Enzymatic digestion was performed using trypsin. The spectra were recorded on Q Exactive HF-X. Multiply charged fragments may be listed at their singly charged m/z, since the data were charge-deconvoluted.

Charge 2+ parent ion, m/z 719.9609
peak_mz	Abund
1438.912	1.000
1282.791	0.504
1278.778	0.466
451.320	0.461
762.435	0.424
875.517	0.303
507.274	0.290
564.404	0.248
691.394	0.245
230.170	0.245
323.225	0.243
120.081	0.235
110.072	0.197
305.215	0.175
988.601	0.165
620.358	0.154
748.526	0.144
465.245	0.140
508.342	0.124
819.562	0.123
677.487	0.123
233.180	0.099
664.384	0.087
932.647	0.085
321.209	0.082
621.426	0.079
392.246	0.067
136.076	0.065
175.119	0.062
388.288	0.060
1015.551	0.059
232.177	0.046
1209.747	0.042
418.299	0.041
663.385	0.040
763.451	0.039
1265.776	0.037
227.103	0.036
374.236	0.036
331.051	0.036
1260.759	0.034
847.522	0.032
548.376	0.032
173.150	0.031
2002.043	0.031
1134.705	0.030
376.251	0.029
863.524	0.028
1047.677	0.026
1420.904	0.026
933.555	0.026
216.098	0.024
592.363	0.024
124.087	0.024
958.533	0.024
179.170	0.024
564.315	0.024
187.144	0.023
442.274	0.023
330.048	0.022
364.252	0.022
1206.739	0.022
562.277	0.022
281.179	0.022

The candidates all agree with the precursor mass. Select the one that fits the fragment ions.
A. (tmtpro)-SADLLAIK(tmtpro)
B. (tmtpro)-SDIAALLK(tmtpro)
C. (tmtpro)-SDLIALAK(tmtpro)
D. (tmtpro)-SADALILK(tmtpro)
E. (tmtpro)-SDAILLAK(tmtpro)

Final answer: B, (tmtpro)-SDIAALLK(tmtpro). Matches (b and y ions) = 8 for A, 14 for B, 8 for C, 8 for D and 8 for E.

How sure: near certain
Fragment annotation: 451.320 (y1) | 564.404 (y2) | 677.487 (y3) | 748.526 (y4) | 819.562 (y5) | 932.647 (y6) | 1047.677 (y7) | 392.246 (b1) | 507.274 (b2) | 620.358 (b3) | 691.394 (b4) | 762.435 (b5) | 875.517 (b6) | 988.601 (b7) | 364.252 (a1) | 592.363 (a3) | 847.522 (a6) | 1438.912 (prec) | 305.215 (cleaved tag)